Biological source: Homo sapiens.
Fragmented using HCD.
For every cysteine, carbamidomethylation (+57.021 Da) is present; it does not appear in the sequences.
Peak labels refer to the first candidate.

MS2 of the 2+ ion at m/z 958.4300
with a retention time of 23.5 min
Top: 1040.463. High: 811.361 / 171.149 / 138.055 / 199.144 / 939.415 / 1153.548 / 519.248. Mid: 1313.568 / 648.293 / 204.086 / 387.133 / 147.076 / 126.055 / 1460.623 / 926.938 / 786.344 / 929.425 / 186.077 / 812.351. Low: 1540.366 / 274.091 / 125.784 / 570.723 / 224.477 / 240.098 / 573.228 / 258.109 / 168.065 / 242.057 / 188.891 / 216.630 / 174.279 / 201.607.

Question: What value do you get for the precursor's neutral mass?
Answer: The calculation (m/z − 1.00728) × 2 returns 1914.845 Da.

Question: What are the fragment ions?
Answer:
1040.463  y8
811.361  y6
171.149  a2
199.144  b2
939.415  y7
1153.548  y9
519.248  y4
1313.568  y10
648.293  y5
147.076  y1
1460.623  y11
240.098  int(EQ-H2O)
258.109  int(EQ)

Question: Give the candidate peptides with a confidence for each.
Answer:
  VVEQM[+15.9949]CITQYERESQ 99%

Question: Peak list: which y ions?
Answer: y1, y4, y5, y6, y7, y8, y9, y10 and y11.